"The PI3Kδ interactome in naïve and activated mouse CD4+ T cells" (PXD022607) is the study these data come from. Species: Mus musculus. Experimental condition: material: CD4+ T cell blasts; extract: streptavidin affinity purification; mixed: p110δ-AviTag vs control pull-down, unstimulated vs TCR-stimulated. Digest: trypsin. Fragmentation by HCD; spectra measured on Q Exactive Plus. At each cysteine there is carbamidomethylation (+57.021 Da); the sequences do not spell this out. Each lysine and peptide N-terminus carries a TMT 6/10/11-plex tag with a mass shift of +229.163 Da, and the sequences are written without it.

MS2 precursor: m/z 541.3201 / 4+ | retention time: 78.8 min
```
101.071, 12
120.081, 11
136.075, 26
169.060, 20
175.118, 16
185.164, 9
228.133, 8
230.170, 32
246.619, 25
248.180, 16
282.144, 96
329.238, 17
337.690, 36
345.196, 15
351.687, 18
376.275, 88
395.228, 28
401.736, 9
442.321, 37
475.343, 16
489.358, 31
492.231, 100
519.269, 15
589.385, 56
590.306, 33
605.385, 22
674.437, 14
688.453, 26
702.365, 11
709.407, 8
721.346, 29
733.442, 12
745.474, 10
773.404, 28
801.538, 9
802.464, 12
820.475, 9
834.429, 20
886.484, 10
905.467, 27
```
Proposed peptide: VIYQSLEGAVQAGQLK
Posterior probability: 0.99
Backbone bonds with an ion: 9 of 15; Source protein: Plectin (Plec, Q9QXS1); Location: 489-504; Neutral mass: 2161.251 Da
Ions assigned:
* 101.07 = immonium Q
* 136.08 = immonium Y
* 228.13 = internal GAV
* 230.17 = intact tag
* 329.24 = b_1+
* 376.28 = y_1+
* 442.32 = b_2+
* 489.36 = y_2+
* 605.39 = b_3+
* 674.44 = y_4+
* 733.44 = b_4+
* 745.47 = y_5+
* 802.46 = b_5-H2O+
* 820.48 = b_5+